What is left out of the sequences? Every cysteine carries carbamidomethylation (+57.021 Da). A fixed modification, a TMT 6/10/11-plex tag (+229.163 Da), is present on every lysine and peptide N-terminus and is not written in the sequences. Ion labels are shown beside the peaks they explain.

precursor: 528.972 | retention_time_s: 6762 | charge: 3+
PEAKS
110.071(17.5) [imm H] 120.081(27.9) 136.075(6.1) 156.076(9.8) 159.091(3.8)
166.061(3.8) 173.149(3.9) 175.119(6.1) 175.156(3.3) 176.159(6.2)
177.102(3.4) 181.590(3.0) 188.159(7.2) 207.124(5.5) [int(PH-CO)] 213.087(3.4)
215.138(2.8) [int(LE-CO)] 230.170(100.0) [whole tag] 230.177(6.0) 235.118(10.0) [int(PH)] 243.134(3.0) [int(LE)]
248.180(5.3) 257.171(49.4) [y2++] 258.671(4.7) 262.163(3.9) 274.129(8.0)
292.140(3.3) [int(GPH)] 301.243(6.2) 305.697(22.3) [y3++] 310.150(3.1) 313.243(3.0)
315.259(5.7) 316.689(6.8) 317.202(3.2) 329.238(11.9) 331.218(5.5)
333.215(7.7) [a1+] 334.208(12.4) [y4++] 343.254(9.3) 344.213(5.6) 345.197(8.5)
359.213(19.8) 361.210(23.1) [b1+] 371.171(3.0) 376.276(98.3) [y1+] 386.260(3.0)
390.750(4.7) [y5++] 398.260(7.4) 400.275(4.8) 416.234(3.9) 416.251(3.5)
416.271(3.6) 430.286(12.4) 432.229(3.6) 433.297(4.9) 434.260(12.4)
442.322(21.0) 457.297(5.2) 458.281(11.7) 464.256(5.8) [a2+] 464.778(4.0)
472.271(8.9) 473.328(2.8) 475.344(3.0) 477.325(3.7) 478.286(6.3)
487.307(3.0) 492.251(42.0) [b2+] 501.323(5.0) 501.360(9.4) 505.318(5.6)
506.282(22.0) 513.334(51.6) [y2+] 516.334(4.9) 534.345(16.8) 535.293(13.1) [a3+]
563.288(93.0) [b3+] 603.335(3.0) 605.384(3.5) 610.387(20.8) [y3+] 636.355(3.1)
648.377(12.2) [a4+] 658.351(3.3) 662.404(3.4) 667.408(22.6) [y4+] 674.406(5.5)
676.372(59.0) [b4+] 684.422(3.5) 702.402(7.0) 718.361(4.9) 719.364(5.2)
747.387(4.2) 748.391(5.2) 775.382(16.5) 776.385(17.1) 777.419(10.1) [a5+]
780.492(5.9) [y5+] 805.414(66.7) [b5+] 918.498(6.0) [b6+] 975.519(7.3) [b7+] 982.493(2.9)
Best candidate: MMALELGPHK
Confidence in the match: 0.99
Elemental formula: C65[13C]8H123N15[15N]2O17S2
Calculated mass: 1583.8933 Da
Share of listed intensity explained: 61%
Bonds covered: 9 of 9
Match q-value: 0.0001

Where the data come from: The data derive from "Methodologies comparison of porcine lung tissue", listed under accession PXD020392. The origin of the sample is Sus scrofa domesticus. Recorded for this sample: material: lung tissue; tmt mix: control and hydrogen sulfide inhalation lung samples; fraction: fraction 4. Proteolytic enzyme: trypsin. The instrument was Orbitrap Fusion Lumos, and the fragmentation method was HCD.